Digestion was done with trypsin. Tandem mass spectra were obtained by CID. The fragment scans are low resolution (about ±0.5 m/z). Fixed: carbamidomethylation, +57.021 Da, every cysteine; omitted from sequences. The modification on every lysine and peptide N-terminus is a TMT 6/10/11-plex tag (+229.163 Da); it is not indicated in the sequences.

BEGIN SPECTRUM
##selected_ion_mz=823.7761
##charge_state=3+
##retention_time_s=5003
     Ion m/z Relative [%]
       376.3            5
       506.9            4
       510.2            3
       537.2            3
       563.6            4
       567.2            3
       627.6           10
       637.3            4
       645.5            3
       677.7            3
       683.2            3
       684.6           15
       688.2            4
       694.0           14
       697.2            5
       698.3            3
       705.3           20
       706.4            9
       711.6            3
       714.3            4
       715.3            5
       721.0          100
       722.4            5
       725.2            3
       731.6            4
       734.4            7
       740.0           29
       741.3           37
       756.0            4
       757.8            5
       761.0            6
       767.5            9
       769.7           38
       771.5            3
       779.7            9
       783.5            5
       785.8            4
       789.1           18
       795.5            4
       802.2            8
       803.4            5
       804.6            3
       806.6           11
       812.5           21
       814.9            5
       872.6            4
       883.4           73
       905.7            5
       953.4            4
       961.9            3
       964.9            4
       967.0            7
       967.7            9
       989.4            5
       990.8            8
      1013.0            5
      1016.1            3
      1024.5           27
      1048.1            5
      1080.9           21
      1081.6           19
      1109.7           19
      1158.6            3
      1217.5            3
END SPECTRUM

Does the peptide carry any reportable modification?
No, nothing to report.

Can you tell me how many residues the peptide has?
20 amino acid residues.

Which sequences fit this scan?
FQEHLQLQNLGINPANIGFS
Estimated confidence: confident, 99%
Runners-up: none found

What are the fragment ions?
{"y5": 537.2, "b8 2+": 627.6, "b9 2+": 684.6, "y7": 705.3, "y7 isotope": 706.4, "b10 2+": 741.3, "b11 2+": 769.7, "b4": 771.5, "b13 2+": 883.4, "y10": 989.4, "b16 2+": 1024.5, "b17 2+": 1080.9}

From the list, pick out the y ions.
y5, y7 and y10.

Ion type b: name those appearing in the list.
b4, b8, b9, b10, b11, b13, b16 and b17.